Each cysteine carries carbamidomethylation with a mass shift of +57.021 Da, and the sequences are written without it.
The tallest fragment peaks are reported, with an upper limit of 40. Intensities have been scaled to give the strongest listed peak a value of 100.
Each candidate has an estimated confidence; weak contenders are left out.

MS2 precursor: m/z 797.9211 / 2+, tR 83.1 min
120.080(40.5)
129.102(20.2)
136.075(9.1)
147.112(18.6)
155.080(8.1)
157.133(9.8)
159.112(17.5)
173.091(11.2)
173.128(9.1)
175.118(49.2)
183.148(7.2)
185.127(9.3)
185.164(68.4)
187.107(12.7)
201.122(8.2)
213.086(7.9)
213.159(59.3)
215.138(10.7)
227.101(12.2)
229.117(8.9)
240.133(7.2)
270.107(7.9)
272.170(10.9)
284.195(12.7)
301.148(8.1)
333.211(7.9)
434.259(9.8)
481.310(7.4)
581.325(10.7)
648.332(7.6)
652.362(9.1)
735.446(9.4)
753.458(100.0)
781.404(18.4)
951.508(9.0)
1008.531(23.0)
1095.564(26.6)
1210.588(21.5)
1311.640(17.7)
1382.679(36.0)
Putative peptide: LVATDSGGLEAFTSVK [confident, 99%]
Modifications: none
Formula: C70H115N17O25
Monoisotopic mass: 1593.8250 Da
Error: +1.7 ppm
Matched intensity: 60%
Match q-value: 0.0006
Taxon: Stylophora pistillata
Assignments:
imm(F): 120.080
y1-H2O: 129.102
y1: 147.112
internal AT-H2O: 155.080
internal SV-CO: 159.112
internal AT: 173.091
a2: 185.164
internal SV: 187.107
b2: 213.159
b3: 284.195
y3: 333.211
y4: 434.259
y5: 581.325
y6: 652.362
y7: 781.404
y9: 951.508
y10: 1008.531
y11: 1095.564
y12: 1210.588
y13: 1311.640
y14: 1382.679

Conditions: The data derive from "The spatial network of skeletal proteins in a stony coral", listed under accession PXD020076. Organism(s): Stylophora pistillata. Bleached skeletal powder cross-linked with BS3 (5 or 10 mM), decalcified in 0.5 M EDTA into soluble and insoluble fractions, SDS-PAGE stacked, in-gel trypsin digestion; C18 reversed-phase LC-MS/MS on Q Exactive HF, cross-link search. Experimental condition: material: skeleton (cleaned skeletal powder); treatment: BS3 cross-linking; extract: EDTA-insoluble skeletal organic matrix. Protease: trypsin. Recorded on Q Exactive HF.